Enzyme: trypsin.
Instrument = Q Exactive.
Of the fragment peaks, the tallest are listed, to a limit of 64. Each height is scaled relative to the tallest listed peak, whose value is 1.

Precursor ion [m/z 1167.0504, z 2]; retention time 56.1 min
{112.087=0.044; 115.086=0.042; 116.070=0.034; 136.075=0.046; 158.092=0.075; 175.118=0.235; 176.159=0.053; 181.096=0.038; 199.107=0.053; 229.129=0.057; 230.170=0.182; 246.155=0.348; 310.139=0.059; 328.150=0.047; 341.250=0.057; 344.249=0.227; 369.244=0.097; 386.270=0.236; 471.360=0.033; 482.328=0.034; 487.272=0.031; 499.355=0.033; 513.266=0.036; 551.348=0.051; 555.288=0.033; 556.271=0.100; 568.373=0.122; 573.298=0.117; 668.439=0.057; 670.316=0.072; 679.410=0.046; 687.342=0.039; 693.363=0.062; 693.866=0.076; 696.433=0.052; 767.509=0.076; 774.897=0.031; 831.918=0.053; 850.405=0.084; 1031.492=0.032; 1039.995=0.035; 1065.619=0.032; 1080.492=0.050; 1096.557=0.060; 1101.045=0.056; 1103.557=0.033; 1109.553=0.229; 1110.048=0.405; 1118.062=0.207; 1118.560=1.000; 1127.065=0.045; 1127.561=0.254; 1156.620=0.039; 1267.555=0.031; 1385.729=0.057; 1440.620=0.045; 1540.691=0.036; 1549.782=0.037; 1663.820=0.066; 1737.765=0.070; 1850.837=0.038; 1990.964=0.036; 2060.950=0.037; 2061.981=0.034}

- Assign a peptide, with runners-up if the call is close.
  (tmt)-RIS(ph)QVSSGETEYNPTEAR
Conf.: secure
Not ruled out: -

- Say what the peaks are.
  imm(R-NH3) = 112.087 | imm(Y) = 136.075 | y1-NH3 = 158.092 | y1 = 175.118 | y2-NH3 = 229.129 | whole tag = 230.170 | y2 = 246.155 | internal PTE-H2O = 310.139 | internal PTE = 328.150 | b1 = 386.270 | a2 = 471.360 | b2-NH3 = 482.328 | b2 = 499.355 | y5-H2O = 555.288 | y5-NH3 = 556.271 | b3-H3PO4 = 568.373 | y5 = 573.298 | y6-NH3 = 670.316 | y6 = 687.342 | b11-H3PO4^2 = 693.363 | b11-H3PO4^2 iso1 = 693.866 | b4-H3PO4 = 696.433 | b12-H3PO4^2 = 774.897 | b13-H3PO4^2 = 831.918 | y7 = 850.405 | y9 = 1080.492 | prec-H3PO4^2 = 1118.062 | b11-H3PO4 = 1385.729 | y13 = 1440.620

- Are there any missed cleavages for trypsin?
  missed=1; after R1.